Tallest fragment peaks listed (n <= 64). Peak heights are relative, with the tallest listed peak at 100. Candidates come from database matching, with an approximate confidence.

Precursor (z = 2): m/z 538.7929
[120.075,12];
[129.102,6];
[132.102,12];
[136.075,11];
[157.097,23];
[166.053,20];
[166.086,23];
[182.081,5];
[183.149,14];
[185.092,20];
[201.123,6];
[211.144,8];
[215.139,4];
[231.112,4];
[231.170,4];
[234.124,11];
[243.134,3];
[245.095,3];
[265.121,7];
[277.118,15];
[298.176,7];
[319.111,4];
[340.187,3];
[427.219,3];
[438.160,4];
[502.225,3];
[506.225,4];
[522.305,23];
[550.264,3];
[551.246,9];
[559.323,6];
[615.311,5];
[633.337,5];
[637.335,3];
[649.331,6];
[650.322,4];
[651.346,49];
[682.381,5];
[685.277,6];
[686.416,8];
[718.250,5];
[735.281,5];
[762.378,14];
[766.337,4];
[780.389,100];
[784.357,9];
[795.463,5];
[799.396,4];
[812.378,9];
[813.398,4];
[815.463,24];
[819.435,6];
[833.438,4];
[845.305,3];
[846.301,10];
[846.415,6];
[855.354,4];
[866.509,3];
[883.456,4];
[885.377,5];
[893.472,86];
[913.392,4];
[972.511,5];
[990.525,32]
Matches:
1. NFEERVAVL (0.60)
2. LSPAAGYWVL (0.15)
More than one peptide fits the precursor and some of the fragments.
Precursor neutral mass: 1075.571 Da
Identified fragments (best match): y1 132.102, y2 231.170, a2 234.124, b2-NH3 245.095, y6 686.416, y7 815.463, b7 846.415
Likely co-fragmented peptide: SPLEESRIF (2+, m/z 539.28): y1 166.086, b2 185.092, b3 298.176, b4 427.219, y4 522.305, y5 651.346, y6 780.389, b7 799.396, y7 893.472, y8 990.525

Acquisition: In terms of species, the sample is from Homo sapiens. Experimental condition: strain: C1R.B*35:01; material: B-lymphoblastoid cells; genotype: transfected with HLA-B*35:01; treatment: uninfected; extract: HLA class I peptides immunopurified with W6/32 antibody; fraction: pool 2. These are peptides measured without any protease digest. The mass spectrometer was Q Exactive.